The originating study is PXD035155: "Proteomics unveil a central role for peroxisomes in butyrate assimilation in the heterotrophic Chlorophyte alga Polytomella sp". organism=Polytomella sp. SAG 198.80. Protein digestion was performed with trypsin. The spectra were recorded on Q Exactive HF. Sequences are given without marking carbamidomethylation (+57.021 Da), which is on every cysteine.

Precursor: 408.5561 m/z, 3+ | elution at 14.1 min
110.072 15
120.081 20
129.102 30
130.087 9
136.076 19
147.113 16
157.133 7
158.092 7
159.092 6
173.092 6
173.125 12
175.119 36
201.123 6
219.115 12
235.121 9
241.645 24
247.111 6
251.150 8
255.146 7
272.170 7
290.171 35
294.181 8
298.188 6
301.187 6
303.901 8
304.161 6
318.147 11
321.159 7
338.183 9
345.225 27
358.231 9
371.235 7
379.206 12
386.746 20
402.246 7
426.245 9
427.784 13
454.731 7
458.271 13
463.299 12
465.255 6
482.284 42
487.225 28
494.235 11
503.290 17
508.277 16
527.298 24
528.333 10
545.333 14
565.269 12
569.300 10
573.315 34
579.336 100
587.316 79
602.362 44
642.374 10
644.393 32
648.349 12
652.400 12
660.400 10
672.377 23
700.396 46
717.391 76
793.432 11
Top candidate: M[Oxidation]VAIVDPHVAR (prob. 99%)
Chemical formula: C53H90N16O15S
Theoretical neutral mass: 1222.6492 Da
Mass error: -2.2 ppm
Intensity explained: 28%
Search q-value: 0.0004
Order not shown by the fragments: M1-V2, V5-D6, V9-A10
Annotated peaks: 110.072 imm(H); 158.092 y1-NH3; 175.119 y1; 219.115 a2; 241.645 y4++; 247.111 b2; 290.171 y5++; 318.147 b3; 345.225 y3; 465.255 y4-NH3; 482.284 y4; 579.336 y5; 793.432 y7